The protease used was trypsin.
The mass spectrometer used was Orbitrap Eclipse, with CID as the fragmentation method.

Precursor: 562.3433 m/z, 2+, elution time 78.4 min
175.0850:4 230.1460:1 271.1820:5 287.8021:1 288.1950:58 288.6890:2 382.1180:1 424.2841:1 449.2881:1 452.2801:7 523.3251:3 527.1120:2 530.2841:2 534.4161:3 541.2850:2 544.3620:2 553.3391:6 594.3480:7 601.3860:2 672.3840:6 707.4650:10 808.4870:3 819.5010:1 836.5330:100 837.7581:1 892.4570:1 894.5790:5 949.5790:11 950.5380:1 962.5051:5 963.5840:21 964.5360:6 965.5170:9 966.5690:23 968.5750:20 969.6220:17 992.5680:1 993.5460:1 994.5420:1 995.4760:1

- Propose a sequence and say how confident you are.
  [+304.2071]-FAALELR 0.99

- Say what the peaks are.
  271.1820: y2-NH3; 288.1950: y2; 424.2841: a1; 452.2801: b1; 523.3251: b2; 553.3391: parent-H2O^2; 594.3480: b3; 601.3860: y5; 672.3840: y6; 707.4650: b4; 949.5790: b6

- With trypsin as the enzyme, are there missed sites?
  Zero missed sites.

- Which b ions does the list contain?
  b1, b2, b3, b4 and b6.